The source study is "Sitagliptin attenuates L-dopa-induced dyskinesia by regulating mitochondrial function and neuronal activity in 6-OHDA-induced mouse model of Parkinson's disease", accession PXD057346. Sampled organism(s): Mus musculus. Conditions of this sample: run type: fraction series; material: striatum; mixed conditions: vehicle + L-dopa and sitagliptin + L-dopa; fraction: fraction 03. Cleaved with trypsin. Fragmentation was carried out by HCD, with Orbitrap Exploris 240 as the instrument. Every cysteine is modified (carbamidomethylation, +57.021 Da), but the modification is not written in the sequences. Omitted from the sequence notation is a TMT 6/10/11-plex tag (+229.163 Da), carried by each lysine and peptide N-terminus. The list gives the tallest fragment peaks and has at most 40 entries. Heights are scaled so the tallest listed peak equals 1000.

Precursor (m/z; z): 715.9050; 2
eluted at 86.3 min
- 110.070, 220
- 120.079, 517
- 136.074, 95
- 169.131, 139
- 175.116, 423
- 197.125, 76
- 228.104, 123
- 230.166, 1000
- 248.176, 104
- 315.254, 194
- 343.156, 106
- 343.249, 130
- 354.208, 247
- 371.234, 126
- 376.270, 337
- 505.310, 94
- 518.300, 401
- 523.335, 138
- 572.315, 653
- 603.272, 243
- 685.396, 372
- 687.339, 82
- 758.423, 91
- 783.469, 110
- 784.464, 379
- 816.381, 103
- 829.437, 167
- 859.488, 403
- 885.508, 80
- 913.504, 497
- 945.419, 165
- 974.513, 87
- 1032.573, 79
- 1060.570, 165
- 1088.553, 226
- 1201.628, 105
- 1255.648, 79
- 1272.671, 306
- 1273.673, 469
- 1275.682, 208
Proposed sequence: INDLVEFPVR
How sure: secure, 99%
Modified residues: only the fixed ones
Monoisotopic mass: 1429.8132 Da
Explained intensity: 66%
Bonds covered: 8 of 9
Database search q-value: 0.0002
Observed mass: 1429.795 Da
Residues whose order the peaks leave open: P8-V9
Ion assignments:
175.12,y1
371.23,y3
518.30,y4
859.49,y7
974.51,y8
1088.55,y9
343.25,b1
572.32,b3
685.40,b4
784.46,b5
913.50,b6
1060.57,b7
354.21,y3-NH3
315.25,a1
885.51,a6
1032.57,a7
169.13,PV-CO internal
197.13,PV internal
343.16,NDL internal
120.08,F immonium
230.17,tag ion